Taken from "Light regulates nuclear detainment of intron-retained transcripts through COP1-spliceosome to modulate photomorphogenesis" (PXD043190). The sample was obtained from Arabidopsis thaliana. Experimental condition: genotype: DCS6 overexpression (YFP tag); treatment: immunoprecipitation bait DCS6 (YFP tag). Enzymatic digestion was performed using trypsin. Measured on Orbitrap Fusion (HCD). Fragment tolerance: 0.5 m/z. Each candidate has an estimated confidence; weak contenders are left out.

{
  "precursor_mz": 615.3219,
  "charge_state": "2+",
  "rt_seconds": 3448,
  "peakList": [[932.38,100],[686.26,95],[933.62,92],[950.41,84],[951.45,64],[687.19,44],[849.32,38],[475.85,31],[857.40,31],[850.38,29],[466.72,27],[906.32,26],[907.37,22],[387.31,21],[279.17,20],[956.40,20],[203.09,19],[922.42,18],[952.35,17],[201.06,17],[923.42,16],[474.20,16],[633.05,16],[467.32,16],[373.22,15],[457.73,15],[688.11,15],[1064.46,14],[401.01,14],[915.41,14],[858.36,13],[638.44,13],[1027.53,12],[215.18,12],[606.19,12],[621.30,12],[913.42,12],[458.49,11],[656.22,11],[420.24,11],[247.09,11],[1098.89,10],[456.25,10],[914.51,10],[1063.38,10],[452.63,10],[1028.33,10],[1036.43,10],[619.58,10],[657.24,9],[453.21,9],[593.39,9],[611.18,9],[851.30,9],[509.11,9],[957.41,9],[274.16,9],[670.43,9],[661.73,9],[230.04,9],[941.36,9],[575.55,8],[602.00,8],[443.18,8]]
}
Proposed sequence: LSGDPSVGSGVAAL, probability 60% or anything else, probability 40%
Marked peaks: y2 = 203.09, y3 = 274.16, y4 = 373.22, y10 = 857.40, b2 = 201.06, b7 = 656.22, b11 = 956.40, b12 = 1027.53, a3 = 230.04, precursor-H2O++ = 606.19, y10 iso1 = 858.36, b11 iso1 = 957.41